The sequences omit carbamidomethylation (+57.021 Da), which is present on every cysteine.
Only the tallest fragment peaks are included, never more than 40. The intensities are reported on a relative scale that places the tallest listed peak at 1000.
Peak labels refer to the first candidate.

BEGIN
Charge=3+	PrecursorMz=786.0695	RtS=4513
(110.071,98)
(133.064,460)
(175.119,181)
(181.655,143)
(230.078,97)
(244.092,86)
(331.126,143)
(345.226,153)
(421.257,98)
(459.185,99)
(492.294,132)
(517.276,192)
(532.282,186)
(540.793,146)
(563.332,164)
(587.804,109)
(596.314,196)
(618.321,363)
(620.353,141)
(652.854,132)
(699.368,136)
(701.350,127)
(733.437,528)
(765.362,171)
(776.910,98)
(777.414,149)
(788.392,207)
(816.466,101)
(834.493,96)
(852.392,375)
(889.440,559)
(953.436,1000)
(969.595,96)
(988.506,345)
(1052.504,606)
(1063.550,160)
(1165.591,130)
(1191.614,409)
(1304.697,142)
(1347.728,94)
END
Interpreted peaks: 175.119 y1 +R, 345.226 y3 +AV, 517.276 y5 +GD, 618.321 y6 +T, 765.362 y7 +M(ox), 852.392 y8 +S, 953.436 y9 +T, 1052.504 y10 +V, 1165.591 y11 +L, 421.257 b4, 492.294 b5 +A, 563.332 b6 +A, 620.353 b7 +G, 733.437 b8 +I, 834.493 b9 +T, 1063.550 b11 +ND, 532.282 b11++, 1191.614 b12 +Q, 596.314 b12++, 1304.697 b13 +L, 652.854 b13++, 788.392 y8-CH4SO, 889.440 y9-CH4SO, 988.506 y10-CH4SO, 816.466 b9-H2O, 230.078 int. ND, 244.092 int. DQ, 331.126 int. TND, 459.185 int. TNDQ, 110.071 imm(H)
Candidate peptides:
1) GIIHAAGITNDQLVTSM(ox)TGDAVR 0.99
Theoretical neutral mass: 2355.1853 Da | Observed mass: 2355.187 Da | Residues whose order the peaks leave open: G1-H4, N10-D11, G19-D20, A21-V22

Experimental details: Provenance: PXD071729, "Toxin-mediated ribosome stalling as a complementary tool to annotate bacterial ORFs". The biological material was derived from Mycobacterium tuberculosis H37Rv. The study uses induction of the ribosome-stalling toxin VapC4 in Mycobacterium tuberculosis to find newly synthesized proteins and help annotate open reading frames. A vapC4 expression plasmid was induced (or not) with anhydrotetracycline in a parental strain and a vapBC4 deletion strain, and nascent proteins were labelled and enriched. The digesting enzyme was trypsin. Spectra from Orbitrap Eclipse.